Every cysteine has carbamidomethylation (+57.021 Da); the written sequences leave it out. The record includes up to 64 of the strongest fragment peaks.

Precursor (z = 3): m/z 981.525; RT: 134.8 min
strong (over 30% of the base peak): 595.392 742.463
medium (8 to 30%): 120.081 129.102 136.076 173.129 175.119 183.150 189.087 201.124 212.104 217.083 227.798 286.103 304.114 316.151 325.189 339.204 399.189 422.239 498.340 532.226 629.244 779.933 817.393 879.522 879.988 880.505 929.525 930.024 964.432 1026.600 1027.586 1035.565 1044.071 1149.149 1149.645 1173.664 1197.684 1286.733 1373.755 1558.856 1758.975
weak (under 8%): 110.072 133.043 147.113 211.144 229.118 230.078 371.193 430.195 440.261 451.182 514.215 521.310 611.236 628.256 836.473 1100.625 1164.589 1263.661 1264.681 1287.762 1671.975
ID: SESLDNPIQTVSLGQSLFFHFPPLLR
Est. probability: 0.90
Modifications: none; Molecular formula: C136H208N34O39; Theoretical neutral mass: 2941.5338 Da; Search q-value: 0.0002; Protein's organism: Mus musculus; Neutral mass: 2941.553 Da; Stretches of unproven order: S1-E2, L4-D5, Q9-T10, G14-S16, P23-L25
Fragment ions: immonium H = 110.072 | immonium F = 120.081 | internal SL-28 = 173.129 | y1 = 175.119 | internal PI-28 = 183.150 | a2 = 189.087 | internal SL = 201.124 | internal PI = 211.144 | internal NP = 212.104 | b2 = 217.083 | internal LD = 229.118 | internal DN = 230.078 | b3-18 = 286.103 | b3 = 304.114 | internal SLD = 316.151 | internal NPI = 325.189 | internal PIQ = 339.204 | b4-18 = 399.189 | internal SLDN = 430.195 | y7(2+) = 440.261 | y4 = 498.340 | b5-18 = 514.215 | b5 = 532.226 | y5 = 595.392 | b6-18 = 628.256 | b6-17 = 629.244 | y6 = 742.463 | y13(2+) = 779.933 | y14(2+) = 836.473 | y7 = 879.522 | y15(2+) = 879.988 | y16(2+) = 929.525 | y16(2+) 13C = 930.024 | y8 = 1026.600 | y18-17(2+) = 1035.565 | y18(2+) = 1044.071 | y19(2+) = 1100.625 | y20(2+) = 1149.149 | y20(2+) 13C = 1149.645 | y9 = 1173.664 | y10 = 1286.733 | y13 = 1558.856 | y15 = 1758.975

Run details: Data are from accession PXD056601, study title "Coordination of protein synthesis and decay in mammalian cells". Material from Mus musculus was analysed. The proteins were cleaved with trypsin. Spectra were recorded on Orbitrap Exploris 480 using HCD fragmentation.